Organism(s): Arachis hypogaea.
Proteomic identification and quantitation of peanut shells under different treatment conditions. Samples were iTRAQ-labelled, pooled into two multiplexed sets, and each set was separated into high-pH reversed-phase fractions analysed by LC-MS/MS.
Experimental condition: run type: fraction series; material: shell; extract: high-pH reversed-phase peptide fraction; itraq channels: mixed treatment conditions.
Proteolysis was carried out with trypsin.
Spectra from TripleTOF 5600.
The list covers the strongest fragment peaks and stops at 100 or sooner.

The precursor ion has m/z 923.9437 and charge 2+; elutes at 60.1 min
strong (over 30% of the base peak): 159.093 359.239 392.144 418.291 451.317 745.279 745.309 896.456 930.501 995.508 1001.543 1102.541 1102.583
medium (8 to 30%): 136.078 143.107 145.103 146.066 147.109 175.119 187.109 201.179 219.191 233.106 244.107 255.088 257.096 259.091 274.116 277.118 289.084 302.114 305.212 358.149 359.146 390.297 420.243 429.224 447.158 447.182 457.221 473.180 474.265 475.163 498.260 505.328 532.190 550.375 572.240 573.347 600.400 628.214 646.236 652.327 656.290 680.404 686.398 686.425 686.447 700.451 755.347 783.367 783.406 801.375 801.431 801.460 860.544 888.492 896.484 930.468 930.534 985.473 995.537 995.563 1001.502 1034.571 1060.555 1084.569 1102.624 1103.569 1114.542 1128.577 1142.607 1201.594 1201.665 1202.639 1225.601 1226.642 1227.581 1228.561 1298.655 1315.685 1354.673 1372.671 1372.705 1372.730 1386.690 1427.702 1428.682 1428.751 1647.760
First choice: (ac)-MDWGNVTAEDLVDALR
Certainty: very strong
Modifications: acetylation on the N-terminus; Theoretical neutral mass: 1845.8567 Da; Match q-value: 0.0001; Measured neutral mass: 1845.873 Da; Residues the ladder does not order: M1-D2, A14-L15
Peak identities:
1102.58 → y10+
159.09 → imm(W)
359.24 → y3+
745.31 → b6+
930.50 → y8+
1001.54 → y9+
532.19 → b4+
175.12 → y1+
475.16 → b3+
1315.69 → y12+
686.43 → y6+
474.27 → y4+
1201.67 → y11+
1354.67 → y13-H2O+
801.46 → y7+
646.24 → b5+
447.18 → a3+
473.18 → int(DWGN)
457.22 → int(WGNV)
1372.71 → y13+
146.07 → a1+
1084.57 → y10-H2O+
573.35 → y5+
289.08 → b2+
628.21 → b5-H2O+
1298.66 → y12-NH3+